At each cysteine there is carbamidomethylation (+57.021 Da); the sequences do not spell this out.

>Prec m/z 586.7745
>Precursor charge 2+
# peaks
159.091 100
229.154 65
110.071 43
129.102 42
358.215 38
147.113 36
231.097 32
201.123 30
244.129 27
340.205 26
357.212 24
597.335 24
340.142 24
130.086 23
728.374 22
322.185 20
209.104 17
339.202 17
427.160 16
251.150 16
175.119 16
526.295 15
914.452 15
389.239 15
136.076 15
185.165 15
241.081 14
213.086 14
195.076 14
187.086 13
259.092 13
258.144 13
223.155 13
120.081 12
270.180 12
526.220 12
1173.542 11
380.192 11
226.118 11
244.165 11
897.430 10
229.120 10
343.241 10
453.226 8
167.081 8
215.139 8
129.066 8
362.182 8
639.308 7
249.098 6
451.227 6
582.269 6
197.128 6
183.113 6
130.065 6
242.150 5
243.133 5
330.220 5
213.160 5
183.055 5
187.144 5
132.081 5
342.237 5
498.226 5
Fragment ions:
imm W: 159.091
imm H: 110.071
y_1-H2O: 129.102
y_1: 147.113
a_2: 231.097
y_5: 597.335
internal MAH: 340.142
y_1-NH3: 130.086
y_6: 728.374
internal AHI: 322.185
b_3-H2O: 427.160
y_4: 526.295
y_7: 914.452
y_3: 389.239
b_2-H2O: 241.081
b_2: 259.092
y_2-H2O: 258.144
internal WMAH: 526.220
internal HIE: 380.192
y_7-NH3: 897.430
internal MAHI: 453.226
internal HIE-H2O: 362.182
internal AHIE: 451.227
Peptide candidates:
  EEWMAHIEK, probability 99%
Mods: none; Monoisotopic mass: 1171.5332 Da; Intensity explained: 49%; Backbone bonds with an ion: 6 of 8; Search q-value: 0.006; Precursor neutral mass: 1171.534 Da

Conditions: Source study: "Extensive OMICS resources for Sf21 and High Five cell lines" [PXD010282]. Organisms in this study: Spodoptera frugiperda and Trichoplusia ni. Experimental condition: strain: Sf21; material: cells; extract: tryptic peptides, high pH reversed-phase prefractionated; method: MaxQuant Andromeda peak list, HCD FTMS. The proteins were cleaved with trypsin. Peaks come from MaxQuant's processed lists, in which most multiply charged fragments are given as 1+.